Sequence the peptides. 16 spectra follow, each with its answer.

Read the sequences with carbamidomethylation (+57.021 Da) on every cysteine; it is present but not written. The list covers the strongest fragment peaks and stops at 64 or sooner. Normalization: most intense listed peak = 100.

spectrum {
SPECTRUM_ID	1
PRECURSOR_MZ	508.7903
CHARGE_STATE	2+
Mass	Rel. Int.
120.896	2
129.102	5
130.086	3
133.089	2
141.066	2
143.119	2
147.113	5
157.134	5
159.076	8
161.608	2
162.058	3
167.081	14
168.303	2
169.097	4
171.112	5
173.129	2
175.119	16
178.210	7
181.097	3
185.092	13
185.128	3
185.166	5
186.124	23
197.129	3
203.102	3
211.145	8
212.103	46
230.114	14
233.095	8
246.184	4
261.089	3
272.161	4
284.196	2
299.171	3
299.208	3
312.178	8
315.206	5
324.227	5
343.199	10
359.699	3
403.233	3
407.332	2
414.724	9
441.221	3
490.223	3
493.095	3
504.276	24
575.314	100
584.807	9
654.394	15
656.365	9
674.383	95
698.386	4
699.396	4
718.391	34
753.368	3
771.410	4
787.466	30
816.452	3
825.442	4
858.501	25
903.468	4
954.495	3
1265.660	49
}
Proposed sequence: ASALVATVER
Certainty: almost certain
Formula: C43H77N13O15
Precursor mass error: -0.2 ppm
Backbone bonds with an ion: 7 of 9
Ions assigned:
b2-H2O: 141.07
int VA-CO: 143.12
int AL-CO: 157.13
b2: 159.08
int VA: 171.11
y1: 175.12
int AL: 185.13
b3-H2O: 212.10
b3: 230.11
int SAL: 272.16
int ALV: 284.20
b4: 343.20
y3: 403.23
y4: 504.28
y5: 575.31
y6-H2O: 656.37
y6: 674.38
y7: 787.47
y8: 858.50

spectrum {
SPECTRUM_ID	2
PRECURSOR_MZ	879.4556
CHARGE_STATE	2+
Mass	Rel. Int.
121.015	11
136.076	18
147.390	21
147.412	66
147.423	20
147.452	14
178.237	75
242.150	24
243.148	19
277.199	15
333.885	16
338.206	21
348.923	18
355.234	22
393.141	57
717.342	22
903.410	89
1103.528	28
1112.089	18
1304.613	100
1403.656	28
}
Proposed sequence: QLLVNSSLADESPATGR
Certainty: highly likely
Formula: C73H124N22O28
Precursor mass error: +0.6 ppm
Backbone bonds with an ion: 6 of 16
Ions assigned:
b2: 242.15
b3-NH3: 338.21
b3: 355.23
y7: 717.34
y9: 903.41
y11: 1103.53
y13: 1304.61
y14: 1403.66

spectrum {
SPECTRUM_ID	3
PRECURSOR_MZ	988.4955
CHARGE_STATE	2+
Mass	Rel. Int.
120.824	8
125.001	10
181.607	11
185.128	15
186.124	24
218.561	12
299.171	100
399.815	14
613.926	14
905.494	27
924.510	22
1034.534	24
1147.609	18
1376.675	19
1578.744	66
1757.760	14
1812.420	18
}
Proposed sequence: LANVSDNDLESTTEQVIK
Certainty: highly likely
Formula: C82H138N22O34
Precursor mass error: +0.9 ppm
Backbone bonds with an ion: 7 of 17
Ions assigned:
b2: 185.13
b3: 299.17
y8: 905.49
y9: 1034.53
y10: 1147.61
y12: 1376.68
y14: 1578.74

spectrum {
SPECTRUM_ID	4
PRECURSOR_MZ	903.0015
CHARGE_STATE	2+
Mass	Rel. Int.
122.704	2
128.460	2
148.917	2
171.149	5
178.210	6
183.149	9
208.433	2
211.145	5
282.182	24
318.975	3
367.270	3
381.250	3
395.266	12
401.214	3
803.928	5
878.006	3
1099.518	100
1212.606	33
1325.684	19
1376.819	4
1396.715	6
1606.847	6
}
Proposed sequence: VVPIAILPTAHYEPER
Certainty: highly likely
Formula: C84H133N21O23
Precursor mass error: +0.1 ppm
Backbone bonds with an ion: 6 of 15
Ions assigned:
a2: 171.15
int PI-CO: 183.15
int PI: 211.15
int PIA: 282.18
int VPIA: 381.25
int PIAI: 395.27
y3: 401.21
y14 2+: 803.93
y9: 1099.52
y10: 1212.61
y11: 1325.68
y12: 1396.72
y14: 1606.85

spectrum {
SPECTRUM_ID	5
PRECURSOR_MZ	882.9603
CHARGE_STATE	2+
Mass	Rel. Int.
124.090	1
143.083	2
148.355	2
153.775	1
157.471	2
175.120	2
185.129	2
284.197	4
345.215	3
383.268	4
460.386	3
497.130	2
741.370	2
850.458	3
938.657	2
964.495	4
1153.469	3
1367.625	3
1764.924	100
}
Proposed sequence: IAVVIVTDDETYRDR
Certainty: highly likely
Formula: C76H125N21O27
Precursor mass error: +0.4 ppm
Backbone bonds with an ion: 4 of 14
Ions assigned:
y1: 175.12
b2: 185.13
b3: 284.20
b4: 383.27
y12 2+: 741.37
y9-NH3: 1153.47
parent: 1764.92

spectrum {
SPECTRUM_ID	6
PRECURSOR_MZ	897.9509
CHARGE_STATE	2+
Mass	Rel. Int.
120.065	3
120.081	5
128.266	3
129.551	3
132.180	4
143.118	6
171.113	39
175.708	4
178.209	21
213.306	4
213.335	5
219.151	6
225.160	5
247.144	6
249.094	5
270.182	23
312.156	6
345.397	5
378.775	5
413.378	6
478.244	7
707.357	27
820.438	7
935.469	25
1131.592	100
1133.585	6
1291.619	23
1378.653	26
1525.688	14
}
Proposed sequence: VAVFSCPVDITQTETK
Certainty: almost certain
Formula: C78H127N19O27S
Precursor mass error: +0.2 ppm
Backbone bonds with an ion: 8 of 15
Ions assigned:
immonium F: 120.08
a2: 143.12
b2: 171.11
int VF-CO: 219.15
int VF: 247.14
b3: 270.18
int PVD: 312.16
y6: 707.36
y7: 820.44
y8: 935.47
y10: 1131.59
y11: 1291.62
y12: 1378.65

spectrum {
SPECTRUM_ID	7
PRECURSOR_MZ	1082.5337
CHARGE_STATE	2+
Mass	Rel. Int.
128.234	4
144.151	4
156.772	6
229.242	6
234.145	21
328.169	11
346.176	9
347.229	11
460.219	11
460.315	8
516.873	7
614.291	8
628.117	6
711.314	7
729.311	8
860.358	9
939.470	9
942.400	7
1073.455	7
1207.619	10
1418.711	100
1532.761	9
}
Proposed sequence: AGGTPFTNPNTMSEAEVIISK
Certainty: highly likely
Formula: C93H150N24O33S
Precursor mass error: +0.5 ppm
Backbone bonds with an ion: 7 of 20
Ions assigned:
y2: 234.15
int TPF: 346.18
y3: 347.23
int PFTN: 460.22
y4: 460.32
b7-H2O: 614.29
y17 2+: 939.47
y11: 1207.62
y13: 1418.71
y14: 1532.76

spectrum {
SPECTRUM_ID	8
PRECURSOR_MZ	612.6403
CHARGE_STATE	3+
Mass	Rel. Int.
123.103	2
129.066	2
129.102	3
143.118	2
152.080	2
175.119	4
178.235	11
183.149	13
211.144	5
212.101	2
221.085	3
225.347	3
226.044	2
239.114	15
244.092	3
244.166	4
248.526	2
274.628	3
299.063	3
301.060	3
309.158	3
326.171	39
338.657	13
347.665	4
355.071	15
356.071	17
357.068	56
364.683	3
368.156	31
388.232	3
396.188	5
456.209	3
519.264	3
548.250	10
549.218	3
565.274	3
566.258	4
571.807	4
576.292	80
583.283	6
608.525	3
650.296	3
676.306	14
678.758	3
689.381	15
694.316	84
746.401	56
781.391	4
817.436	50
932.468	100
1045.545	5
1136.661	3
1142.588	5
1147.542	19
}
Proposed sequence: THEPTQPLDAGLGMNVR
Certainty: almost certain
Formula: C77H126N24O26S
Precursor mass error: -0.3 ppm
Backbone bonds with an ion: 13 of 16
Ions assigned:
int AG: 129.07
y1: 175.12
int PL-CO: 183.15
int PL: 211.14
b2: 239.11
int DAG: 244.09
b5-H2O 2+: 274.63
int PLD: 326.17
b6-H2O 2+: 338.66
b6 2+: 347.67
b3: 368.16
y3: 388.23
b7 2+: 396.19
int EPTQ: 456.21
y4: 519.26
b5-H2O: 548.25
b11-H2O 2+: 565.27
b5: 566.26
y11 2+: 571.81
y5: 576.29
b6-H2O: 676.31
y6: 689.38
b6: 694.32
y7: 746.40
y8: 817.44
y9: 932.47
y10: 1045.55
y11: 1142.59
b11: 1147.54

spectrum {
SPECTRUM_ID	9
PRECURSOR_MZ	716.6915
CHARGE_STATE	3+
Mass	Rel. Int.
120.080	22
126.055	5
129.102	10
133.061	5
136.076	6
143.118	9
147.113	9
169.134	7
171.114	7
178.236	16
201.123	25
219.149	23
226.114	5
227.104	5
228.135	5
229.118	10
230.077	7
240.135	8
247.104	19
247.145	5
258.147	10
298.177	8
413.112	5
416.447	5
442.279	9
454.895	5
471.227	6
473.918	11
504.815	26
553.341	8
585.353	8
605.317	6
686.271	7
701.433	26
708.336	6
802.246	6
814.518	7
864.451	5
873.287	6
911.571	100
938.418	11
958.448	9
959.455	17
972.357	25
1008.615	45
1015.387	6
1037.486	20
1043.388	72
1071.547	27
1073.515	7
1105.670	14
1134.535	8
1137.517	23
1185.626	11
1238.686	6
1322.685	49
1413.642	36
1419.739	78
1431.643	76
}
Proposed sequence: AVMECHEDAPPPITVNLVR
Certainty: highly likely
Formula: C92H150N26O29S2
Precursor mass error: +1.1 ppm
Backbone bonds with an ion: 7 of 18
Ions assigned:
a2: 143.12
b2: 171.11
y9 2+: 504.82
y10 2+: 553.34
y6: 701.43
y7: 814.52
y8: 911.57
b8: 972.36
y9: 1008.62
b9: 1043.39
y10: 1105.67

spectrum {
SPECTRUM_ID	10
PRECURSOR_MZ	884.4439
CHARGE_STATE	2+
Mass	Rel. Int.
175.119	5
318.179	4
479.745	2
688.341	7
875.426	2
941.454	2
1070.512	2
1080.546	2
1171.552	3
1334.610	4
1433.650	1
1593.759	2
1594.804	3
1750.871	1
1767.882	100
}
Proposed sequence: FGLVYTEGGRPPGFDR
Certainty: highly likely
Formula: C81H118N22O23
Precursor mass error: -0.4 ppm
Backbone bonds with an ion: 4 of 15
Ions assigned:
y1: 175.12
b3: 318.18
y9 2+: 479.75
y6: 688.34
parent-H2O 2+: 875.43
y9-NH3: 941.45
y10-NH3: 1070.51
b10: 1080.55
y11-NH3: 1171.55
y12-NH3: 1334.61
b15: 1593.76
parent: 1767.88

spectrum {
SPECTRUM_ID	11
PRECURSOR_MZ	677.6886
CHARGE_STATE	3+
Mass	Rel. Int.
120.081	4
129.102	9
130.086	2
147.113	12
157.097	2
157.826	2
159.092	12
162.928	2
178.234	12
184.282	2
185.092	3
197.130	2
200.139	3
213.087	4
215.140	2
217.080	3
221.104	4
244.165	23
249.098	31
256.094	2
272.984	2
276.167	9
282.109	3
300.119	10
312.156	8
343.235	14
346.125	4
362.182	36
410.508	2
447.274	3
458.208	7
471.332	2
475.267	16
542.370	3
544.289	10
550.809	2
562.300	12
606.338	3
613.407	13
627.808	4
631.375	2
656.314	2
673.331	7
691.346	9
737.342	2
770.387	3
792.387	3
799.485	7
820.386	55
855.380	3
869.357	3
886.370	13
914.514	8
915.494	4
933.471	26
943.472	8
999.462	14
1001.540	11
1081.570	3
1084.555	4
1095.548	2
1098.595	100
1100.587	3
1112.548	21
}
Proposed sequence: (pyro)-QHLLSEELPSDWAAKPVK
Certainty: almost certain
Formula: C93H143N23O28
Precursor mass error: -1.6 ppm
Backbone bonds with an ion: 15 of 17
Ions assigned:
y1-H2O: 129.10
y1-NH3: 130.09
y1: 147.11
int PS-CO: 157.10
immonium W: 159.09
int PS: 185.09
int PV: 197.13
int AK: 200.14
a2: 221.10
b2: 249.10
int PSD-H2O: 282.11
int PSD: 300.12
y3: 343.24
int SEE: 346.13
b3: 362.18
a4: 447.27
y4: 471.33
b4: 475.27
y5: 542.37
b5-H2O: 544.29
b5: 562.30
y11 2+: 606.34
y6: 613.41
b6-H2O: 673.33
b6: 691.35
y14-NH3 2+: 770.39
a7: 792.39
y7: 799.49
b7: 820.39
y8: 914.51
b8: 933.47
y9: 1001.54
y10-NH3: 1081.57
y10: 1098.60

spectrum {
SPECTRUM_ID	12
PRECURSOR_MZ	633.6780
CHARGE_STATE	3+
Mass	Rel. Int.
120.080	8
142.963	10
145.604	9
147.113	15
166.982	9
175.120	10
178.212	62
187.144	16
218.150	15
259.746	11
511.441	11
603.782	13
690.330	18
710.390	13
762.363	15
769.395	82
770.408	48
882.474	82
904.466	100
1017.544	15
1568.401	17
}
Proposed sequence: VRQEAANLLTLDEIDAK
Certainty: highly likely
Formula: C81H139N23O29
Precursor mass error: +0.7 ppm
Backbone bonds with an ion: 6 of 16
Ions assigned:
b2-NH3 2+: 120.08
y1: 147.11
y2: 218.15
y6: 690.33
b7: 769.40
b8: 882.47
y8: 904.47
y9: 1017.54

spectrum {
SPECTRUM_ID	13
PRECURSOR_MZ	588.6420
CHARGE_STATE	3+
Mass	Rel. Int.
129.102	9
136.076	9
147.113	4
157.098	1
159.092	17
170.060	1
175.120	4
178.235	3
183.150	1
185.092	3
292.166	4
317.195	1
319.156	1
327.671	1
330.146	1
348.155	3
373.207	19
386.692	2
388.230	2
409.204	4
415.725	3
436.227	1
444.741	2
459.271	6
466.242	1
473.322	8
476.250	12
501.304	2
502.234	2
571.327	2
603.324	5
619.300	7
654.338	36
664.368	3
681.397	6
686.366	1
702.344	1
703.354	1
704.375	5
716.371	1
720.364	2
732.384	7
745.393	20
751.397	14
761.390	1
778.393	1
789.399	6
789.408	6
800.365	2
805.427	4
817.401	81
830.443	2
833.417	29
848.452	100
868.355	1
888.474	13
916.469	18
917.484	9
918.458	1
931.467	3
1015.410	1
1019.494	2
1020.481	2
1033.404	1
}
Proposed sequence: WVRPDYVPSYKPEK
Certainty: almost certain
Formula: C84H122N20O22
Precursor mass error: -0.0 ppm
Backbone bonds with an ion: 8 of 13
Ions assigned:
y1-H2O: 129.10
immonium Y: 136.08
y1: 147.11
int PS-CO: 157.10
immonium W: 159.09
int PS: 185.09
int YK: 292.17
b5-NH3 2+: 319.16
b5 2+: 327.67
int PSY-H2O: 330.15
int PSY: 348.16
y3: 373.21
b6 2+: 409.20
y7-H2O 2+: 415.73
int PSYK: 476.25
y4: 501.30
b5: 654.34
y5: 664.37
int PSYKPE: 702.34
y6: 751.40
a6: 789.41
b6-NH3: 800.37
b6: 817.40
y7-H2O: 830.44
y7: 848.45
a7: 888.47
b7: 916.47

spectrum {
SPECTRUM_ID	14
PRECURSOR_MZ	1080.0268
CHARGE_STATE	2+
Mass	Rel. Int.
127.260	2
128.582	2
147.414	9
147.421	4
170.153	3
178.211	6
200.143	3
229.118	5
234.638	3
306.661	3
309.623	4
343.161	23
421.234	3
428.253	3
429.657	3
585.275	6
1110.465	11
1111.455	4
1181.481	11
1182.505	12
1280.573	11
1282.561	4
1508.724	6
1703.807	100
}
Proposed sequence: LDNIPVGAVVAGHSEDSGHER
Certainty: highly likely
Formula: C90H143N29O33
Precursor mass error: -0.6 ppm
Backbone bonds with an ion: 7 of 20
Ions assigned:
b2: 229.12
b3: 343.16
y5: 585.28
y10: 1110.47
y11: 1181.48
y12: 1280.57
y17: 1703.81

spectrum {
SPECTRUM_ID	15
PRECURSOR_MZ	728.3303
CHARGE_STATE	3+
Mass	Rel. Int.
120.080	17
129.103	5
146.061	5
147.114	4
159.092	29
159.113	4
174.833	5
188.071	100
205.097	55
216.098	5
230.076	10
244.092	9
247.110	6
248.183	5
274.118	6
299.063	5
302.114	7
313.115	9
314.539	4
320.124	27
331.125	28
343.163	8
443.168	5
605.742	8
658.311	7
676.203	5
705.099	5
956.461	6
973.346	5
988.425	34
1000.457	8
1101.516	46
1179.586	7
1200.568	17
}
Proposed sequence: DNTIEDKGDIVQDFSVSDW
Certainty: highly likely
Formula: C94H139N23O37
Precursor mass error: -0.5 ppm
Backbone bonds with an ion: 7 of 18
Ions assigned:
immonium F: 120.08
immonium W: 159.09
y1: 205.10
int NT: 216.10
b2: 230.08
int QD: 244.09
y2-H2O: 302.11
b3-H2O: 313.12
y2: 320.12
b3: 331.13
int VQD: 343.16
b9: 988.43
b10: 1101.52
b11: 1200.57

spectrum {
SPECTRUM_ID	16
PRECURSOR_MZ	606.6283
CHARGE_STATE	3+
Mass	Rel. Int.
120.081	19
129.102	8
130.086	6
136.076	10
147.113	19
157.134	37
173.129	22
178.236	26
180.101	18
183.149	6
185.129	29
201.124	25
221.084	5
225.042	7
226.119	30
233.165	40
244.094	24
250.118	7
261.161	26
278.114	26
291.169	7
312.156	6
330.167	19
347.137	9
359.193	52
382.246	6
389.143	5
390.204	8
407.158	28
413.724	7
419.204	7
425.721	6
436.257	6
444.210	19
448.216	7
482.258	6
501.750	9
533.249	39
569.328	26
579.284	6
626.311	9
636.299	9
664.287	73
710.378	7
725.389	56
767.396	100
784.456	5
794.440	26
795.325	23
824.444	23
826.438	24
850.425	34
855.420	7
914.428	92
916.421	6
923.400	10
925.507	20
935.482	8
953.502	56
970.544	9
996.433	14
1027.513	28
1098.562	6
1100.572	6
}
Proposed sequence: RFDNMMQTPQPIPDK
Certainty: almost certain
Formula: C78H124N22O24S2
Precursor mass error: +1.7 ppm
Backbone bonds with an ion: 9 of 14
Ions assigned:
immonium F: 120.08
y1-H2O: 129.10
y1-NH3: 130.09
y1: 147.11
y3 2+: 180.10
y3: 359.19
b3: 419.20
int PQPI: 436.26
b4: 533.25
y5: 569.33
b5: 664.29
y7: 794.44
b6: 795.33
b7: 923.40

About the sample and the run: The study's record names Spodoptera frugiperda and Trichoplusia ni. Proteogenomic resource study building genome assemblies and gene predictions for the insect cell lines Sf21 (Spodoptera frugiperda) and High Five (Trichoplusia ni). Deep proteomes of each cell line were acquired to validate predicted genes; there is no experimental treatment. Proteolytic enzyme: trypsin. Fragment m/z values are singly charged equivalents where a charge could be assigned, and as recorded otherwise.